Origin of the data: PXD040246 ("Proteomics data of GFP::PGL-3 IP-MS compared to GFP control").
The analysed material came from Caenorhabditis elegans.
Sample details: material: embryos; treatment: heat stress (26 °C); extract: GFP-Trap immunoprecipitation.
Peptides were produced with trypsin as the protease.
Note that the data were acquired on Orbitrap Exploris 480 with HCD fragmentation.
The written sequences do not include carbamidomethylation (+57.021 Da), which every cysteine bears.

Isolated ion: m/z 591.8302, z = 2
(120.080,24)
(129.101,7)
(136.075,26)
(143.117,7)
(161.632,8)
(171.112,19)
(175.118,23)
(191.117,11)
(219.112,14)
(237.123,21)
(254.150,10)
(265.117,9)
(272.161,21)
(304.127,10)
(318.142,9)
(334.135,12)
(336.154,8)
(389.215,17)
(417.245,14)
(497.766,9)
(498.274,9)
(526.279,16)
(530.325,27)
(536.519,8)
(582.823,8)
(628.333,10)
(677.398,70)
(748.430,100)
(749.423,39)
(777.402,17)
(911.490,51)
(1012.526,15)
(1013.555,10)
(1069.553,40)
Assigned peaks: 120.08 = imm(F) | 136.08 = imm(Y) | 143.12 = a2 | 171.11 = b2 | 175.12 = y1 | 191.12 = internal AF-CO | 219.11 = internal AF | 237.12 = internal TY-CO | 254.15 = b3-H2O | 265.12 = internal TY | 272.16 = b3 | 318.14 = internal TYA-H2O | 336.15 = internal TYA | 417.25 = y3 | 497.77 = y8-H2O++ | 526.28 = y9-H2O++ | 530.33 = y4 | 582.82 = p-H2O++ | 677.40 = y5 | 748.43 = y6 | 911.49 = y7 | 1012.53 = y8 | 1069.55 = y9
Leading candidate: LGTYAFLLER [firm, 99%]
Mods: none
Monoisotopic mass: 1181.6445 Da
Precursor mass error: +1.2 ppm
Explained intensity: 79%
Bonds covered: 8 of 9
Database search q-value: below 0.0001
Measured neutral mass: 1181.646 Da
Stretches of unproven order: L8-E9